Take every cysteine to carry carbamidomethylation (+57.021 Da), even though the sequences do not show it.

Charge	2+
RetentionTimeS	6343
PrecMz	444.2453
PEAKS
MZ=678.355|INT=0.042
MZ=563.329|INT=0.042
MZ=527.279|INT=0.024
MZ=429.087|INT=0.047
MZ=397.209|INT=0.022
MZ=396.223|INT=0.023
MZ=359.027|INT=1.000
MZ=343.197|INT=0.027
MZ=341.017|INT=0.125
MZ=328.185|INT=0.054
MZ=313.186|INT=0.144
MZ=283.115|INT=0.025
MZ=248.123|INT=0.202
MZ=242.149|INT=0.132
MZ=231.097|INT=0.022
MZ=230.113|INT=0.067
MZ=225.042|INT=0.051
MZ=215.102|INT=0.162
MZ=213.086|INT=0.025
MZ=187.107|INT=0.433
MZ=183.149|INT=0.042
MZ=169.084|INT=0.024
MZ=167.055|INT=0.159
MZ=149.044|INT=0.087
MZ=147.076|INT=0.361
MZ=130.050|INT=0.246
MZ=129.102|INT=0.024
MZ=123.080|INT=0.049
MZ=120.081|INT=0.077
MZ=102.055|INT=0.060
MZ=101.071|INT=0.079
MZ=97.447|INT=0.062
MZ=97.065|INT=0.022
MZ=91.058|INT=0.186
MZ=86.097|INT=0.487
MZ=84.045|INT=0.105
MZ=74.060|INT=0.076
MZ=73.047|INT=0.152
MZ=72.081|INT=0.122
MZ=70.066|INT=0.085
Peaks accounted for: 147.076 y1 +Q | 248.123 y2 +T | 215.102 b2 +DV | 328.185 b3 +I | 527.279 b5 +QA | 130.050 y1-NH3 | 230.113 y2-H2O | 231.097 y2-NH3 | 343.197 y3-H2O | 187.107 a2 | 242.149 int(IQ) | 313.186 int(IQA) | 72.081 imm(V) | 74.060 imm(T) | 84.045 imm(Q-NH3) | 86.097 imm(L/I) | 101.071 imm(Q)
Peptide call: DVIQALTQ
ID confidence: 99%
Calculated mass: 886.4760 Da | Precursor mass error: +0.1 ppm | Backbone bonds with an ion: 5 of 7 | Species: Mus musculus | Observed mass: 886.476 Da | Residues the ladder does not order: D1-V2, Q4-A5

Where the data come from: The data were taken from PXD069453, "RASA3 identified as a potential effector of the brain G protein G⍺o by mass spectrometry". Material from Mus musculus was analysed. The protein sample was treated with trypsin for digestion. The spectra come from Q Exactive Plus, and fragmentation was by HCD.